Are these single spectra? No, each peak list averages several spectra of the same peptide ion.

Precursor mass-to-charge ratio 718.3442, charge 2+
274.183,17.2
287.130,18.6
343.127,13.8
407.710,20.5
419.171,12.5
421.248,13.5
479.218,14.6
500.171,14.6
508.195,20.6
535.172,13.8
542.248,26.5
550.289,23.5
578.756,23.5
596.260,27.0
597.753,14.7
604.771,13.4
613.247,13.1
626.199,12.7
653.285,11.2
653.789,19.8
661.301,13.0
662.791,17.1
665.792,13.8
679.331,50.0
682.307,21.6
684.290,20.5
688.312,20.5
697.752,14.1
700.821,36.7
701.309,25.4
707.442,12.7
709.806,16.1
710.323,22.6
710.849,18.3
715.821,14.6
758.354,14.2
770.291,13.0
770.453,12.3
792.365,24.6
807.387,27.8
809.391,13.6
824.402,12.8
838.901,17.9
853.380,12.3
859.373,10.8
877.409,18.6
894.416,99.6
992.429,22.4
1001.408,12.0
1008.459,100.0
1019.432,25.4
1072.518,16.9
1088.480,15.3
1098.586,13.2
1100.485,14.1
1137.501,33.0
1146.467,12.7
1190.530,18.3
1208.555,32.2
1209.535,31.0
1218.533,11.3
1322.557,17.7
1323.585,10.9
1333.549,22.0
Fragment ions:
- 274.183: y2
- 421.248: y3
- 542.248: b5
- 550.289: y4
- 596.260: y10-NH3++
- 604.771: y10++
- 653.285: y11-NH3++
- 679.331: y5
- 807.387: y6
- 894.416: y7
- 1008.459: y8
- 1137.501: y9
- 1190.530: y10-H2O
Suggested sequence: INAENSQEEFVR (prob. 0.99)
Modifications: none
Bond coverage: 9 of 11
Residues whose order the peaks leave open: I1-N2, V11-R12

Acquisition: The analysed material came from Zea mays. The peptide ions were fragmented by CID.